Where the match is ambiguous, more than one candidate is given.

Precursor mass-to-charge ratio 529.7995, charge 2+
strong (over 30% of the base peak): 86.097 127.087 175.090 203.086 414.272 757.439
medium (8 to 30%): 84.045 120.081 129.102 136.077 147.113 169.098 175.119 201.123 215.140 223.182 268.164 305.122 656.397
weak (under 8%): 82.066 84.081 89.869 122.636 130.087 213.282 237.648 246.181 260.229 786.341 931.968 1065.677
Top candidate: AMVTLEPAVK, high, 99%
Mass error: +0.3 ppm
Matched intensity: 66%
Bonds covered: 6 of 9
Source protein: MKT1 protein (SMACR_02537, A0A8S8ZSS4)
Position in protein: 516-525
Taxon: Sordaria macrospora
Precursor neutral mass: 1057.584 Da
Peak labels: 84.045 -> E-H2O immonium | 84.081 -> K-NH3 immonium | 86.097 -> L/I immonium | 129.102 -> y1-H2O | 130.087 -> y1-NH3 | 147.113 -> y1 | 169.098 -> PA internal | 175.090 -> a2 | 201.123 -> VT internal | 203.086 -> b2 | 215.140 -> TL internal | 246.181 -> y2 | 268.164 -> PAV internal | 414.272 -> y4 | 656.397 -> y6 | 757.439 -> y7

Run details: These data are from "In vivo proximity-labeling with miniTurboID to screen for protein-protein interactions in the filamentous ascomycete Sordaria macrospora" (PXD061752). The sample comes from Sordaria macrospora. Mycelium grown 3 days in BMM, biotin pulse; lysis, Strep-Tactin affinity capture of biotinylated proteins, SDS-PAGE, in-gel trypsin digestion, C18 StageTips; nanoLC C18 on Q Exactive HF, data-dependent top10 HCD; MaxQuant LFQ. The digesting enzyme was trypsin. The spectra were recorded on Q Exactive HF. Fragment peaks have been charge-reduced to 1+ wherever their charge could be determined.